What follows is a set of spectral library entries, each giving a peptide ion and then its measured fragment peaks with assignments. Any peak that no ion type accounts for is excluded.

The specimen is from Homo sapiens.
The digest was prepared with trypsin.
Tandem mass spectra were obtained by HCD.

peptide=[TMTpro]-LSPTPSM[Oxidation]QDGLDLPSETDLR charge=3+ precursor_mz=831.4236
175.119 = 314 "y_1",
288.203 = 661 "y_2",
305.214 = 363 "tag ion",
390.304 = 192 "a_1",
418.300 = 722 "b_1",
505.331 = 539 "b_2",
675.435 = 217 "a_4",
685.420 = 184 "b_4-H2O",
703.431 = 999 "b_4",
720.355 = 161 "y_6",
817.403 = 749 "y_7",
887.516 = 95 "b_6",
930.488 = 279 "y_8",
931.489 = 319 "y_8 13C",
1045.515 = 182 "y_9",
1215.622 = 157 "y_11",
1216.623 = 210 "y_11 13C"
Estimated confidence: near certain, 99%

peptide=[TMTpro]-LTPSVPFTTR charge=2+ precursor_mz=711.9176
120.081 = 138 "immonium F",
158.092 = 129 "y_1-NH3",
175.119 = 622 "y_1",
259.139 = 101 "y_2-NH3",
276.166 = 98 "y_2",
305.215 = 380 "tag ion",
346.175 = 195 "int(PFT)",
360.187 = 145 "y_3-NH3",
390.305 = 330 "a_1",
418.300 = 913 "b_1",
501.337 = 138 "b_2-H2O",
519.347 = 932 "b_2",
604.307 = 548 "y_5-NH3",
621.333 = 571 "y_5",
685.422 = 122 "b_4-H2O",
720.404 = 118 "y_6",
774.505 = 227 "a_5",
784.490 = 126 "b_5-H2O",
802.500 = 560 "b_5",
887.453 = 112 "y_8-NH3",
904.486 = 999 "y_8",
1005.533 = 608 "y_9"
Estimated confidence: near certain, 99%